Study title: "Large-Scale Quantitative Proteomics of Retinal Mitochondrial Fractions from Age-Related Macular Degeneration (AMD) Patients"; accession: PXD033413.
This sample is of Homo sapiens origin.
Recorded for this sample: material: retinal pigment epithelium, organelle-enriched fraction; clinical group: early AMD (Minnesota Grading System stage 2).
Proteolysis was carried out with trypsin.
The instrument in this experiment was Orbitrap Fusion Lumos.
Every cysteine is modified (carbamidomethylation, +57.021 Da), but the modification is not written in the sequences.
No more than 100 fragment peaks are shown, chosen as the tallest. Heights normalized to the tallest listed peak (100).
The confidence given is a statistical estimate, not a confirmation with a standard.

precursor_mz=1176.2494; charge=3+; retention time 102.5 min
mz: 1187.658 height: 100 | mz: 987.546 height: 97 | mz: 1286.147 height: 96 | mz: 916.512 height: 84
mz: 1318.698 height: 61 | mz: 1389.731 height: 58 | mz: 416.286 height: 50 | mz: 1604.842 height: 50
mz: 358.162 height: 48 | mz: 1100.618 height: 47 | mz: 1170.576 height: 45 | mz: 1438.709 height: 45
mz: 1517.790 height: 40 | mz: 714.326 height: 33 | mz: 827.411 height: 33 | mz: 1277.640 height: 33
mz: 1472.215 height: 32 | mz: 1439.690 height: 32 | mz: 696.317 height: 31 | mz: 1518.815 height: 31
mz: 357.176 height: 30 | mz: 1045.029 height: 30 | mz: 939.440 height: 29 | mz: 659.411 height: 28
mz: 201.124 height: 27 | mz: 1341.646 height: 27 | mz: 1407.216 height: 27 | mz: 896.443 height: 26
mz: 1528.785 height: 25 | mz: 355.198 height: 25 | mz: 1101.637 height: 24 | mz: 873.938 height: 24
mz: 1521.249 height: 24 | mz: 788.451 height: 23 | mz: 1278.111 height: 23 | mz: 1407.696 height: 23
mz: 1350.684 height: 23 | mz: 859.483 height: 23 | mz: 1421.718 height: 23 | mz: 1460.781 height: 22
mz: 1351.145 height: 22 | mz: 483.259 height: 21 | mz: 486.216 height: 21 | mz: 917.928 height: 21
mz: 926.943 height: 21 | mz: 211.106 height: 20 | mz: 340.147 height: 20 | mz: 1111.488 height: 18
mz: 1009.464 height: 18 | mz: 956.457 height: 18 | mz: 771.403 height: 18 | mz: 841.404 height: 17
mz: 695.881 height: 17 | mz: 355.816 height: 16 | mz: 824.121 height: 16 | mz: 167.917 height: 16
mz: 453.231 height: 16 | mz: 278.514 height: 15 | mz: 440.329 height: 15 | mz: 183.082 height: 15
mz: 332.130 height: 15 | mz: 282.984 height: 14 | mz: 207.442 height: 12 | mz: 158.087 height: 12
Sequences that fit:
1) EVELNELEPEKQPMNAASGAAMSLAGAEKN(deam)GLVK [60%]
2) another sequence or form [40%]
Observed mass: 3525.726 Da
Fragment assignments:
mz,ion
201.124,a2
211.106,b2-H2O
340.147,b3-H2O
355.198,internal PEK
357.176,internal ELN
358.162,b3
416.286,y4
453.231,b4-H2O
483.259,internal PEKQ
486.216,internal ELNE
659.411,y6
696.317,b6-H2O
714.326,b6
788.451,y7
827.411,b7
859.483,y8
916.512,y9
917.928,b16-NH3++
939.440,b8-NH3
956.457,b8
987.546,y10
1045.029,y22++
1100.618,y11
1170.576,parent-NH3+++
1187.658,y12
1277.640,y26-NH3++
1286.147,y26++
1318.698,y13
1341.646,y27-H2O++
1350.684,y27++
1389.731,y14
1407.216,y28++
1438.709,b12
1460.781,y15
1517.790,y16
1528.785,y30++
1604.842,y17